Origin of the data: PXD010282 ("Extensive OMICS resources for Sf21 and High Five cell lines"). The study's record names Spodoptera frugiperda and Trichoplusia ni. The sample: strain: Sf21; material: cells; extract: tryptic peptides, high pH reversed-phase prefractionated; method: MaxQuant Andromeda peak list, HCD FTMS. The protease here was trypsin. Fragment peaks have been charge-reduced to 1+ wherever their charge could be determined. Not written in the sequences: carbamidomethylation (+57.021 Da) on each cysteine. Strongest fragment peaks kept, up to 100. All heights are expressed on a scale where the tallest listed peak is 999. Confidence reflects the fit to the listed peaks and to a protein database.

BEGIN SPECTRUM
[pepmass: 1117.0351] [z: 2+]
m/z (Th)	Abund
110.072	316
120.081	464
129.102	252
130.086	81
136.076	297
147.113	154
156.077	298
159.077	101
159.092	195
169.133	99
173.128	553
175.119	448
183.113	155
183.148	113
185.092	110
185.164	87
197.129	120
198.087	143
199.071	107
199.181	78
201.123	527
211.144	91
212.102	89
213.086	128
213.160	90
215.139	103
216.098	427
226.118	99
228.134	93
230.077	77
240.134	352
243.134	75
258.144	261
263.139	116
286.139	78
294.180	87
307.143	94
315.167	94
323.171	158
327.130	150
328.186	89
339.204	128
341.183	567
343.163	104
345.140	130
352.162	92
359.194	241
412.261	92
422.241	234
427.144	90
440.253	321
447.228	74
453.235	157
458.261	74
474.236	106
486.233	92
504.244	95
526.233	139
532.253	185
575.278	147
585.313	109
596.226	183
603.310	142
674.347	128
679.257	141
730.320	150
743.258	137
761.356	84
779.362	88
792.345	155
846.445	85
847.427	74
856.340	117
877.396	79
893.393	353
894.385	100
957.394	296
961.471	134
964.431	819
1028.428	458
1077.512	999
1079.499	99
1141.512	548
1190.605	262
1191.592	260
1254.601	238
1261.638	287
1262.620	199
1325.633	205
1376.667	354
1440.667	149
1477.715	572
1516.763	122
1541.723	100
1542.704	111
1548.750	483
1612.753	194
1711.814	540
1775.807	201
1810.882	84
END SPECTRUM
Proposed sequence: TVGTVYATDAILATIM[Oxidation]CCTR (prob. 0.99)
Modified residues: oxidation on M16
Elemental formula: C93H157N25O32S3
Error: -1.4 ppm
Bonds covered: 16 of 19
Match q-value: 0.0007
Measured neutral mass: 2232.056 Da
Explained peaks:
136.08	Imm-Y
173.13	a2
175.12	y1
183.11	b2-H2O
201.12	b2
240.13	b3-H2O
258.14	b3
341.18	b4-H2O
359.19	b4
440.25	b5-H2O
458.26	b5
596.23	y4
603.31	b6-H2O
674.35	b7-H2O
743.26	y5
792.35	y6-CH4SO
856.34	y6
893.39	y7-CH4SO
957.39	y7
961.47	b10-H2O
964.43	y8-CH4SO
1028.43	y8
1077.51	y9-CH4SO
1141.51	y9
1190.61	y10-CH4SO
1254.60	y10
1261.64	y11-CH4SO
1325.63	y11
1376.67	y12-CH4SO
1440.67	y12
1477.72	y13-CH4SO
1541.72	y13
1548.75	y14-CH4SO
1612.75	y14
1711.81	y15-CH4SO
1775.81	y15
1810.88	y16-CH4SO